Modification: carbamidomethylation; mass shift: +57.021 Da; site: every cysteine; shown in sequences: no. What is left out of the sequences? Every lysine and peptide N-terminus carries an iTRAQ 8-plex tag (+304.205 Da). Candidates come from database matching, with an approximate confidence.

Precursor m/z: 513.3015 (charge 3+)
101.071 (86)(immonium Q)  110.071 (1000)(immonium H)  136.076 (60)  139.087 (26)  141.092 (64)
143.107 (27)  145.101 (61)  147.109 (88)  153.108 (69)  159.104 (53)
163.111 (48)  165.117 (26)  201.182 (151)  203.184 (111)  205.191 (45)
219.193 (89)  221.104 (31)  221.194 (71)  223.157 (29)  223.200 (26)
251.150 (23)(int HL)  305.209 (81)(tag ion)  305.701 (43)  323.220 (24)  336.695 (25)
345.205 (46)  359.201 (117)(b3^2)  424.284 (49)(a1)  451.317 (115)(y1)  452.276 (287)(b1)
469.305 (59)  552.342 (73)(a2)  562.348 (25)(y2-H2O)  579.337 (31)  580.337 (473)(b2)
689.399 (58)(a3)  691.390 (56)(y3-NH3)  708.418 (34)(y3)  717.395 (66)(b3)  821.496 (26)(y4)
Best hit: FQHLQEK
P(correct): 0.98
Modifications: only the fixed ones
Elemental formula: C56[13C]14H112N18[15N]2O18
Monoisotopic mass: 1536.8874 Da
Precursor mass error: -3.1 ppm
Matched intensity: 66%
Observed mass: 1536.883 Da
Residues the ladder does not order: Q5-E6

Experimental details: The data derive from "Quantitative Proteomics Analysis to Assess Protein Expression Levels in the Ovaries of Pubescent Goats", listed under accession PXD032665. The material is from Capra hircus. The sample: strain: Anhui white goat; material: ovary; itraq mix: prepubertal and pubertal ovaries. The digesting enzyme was trypsin. What were the spectra measured on? Q Exactive HF.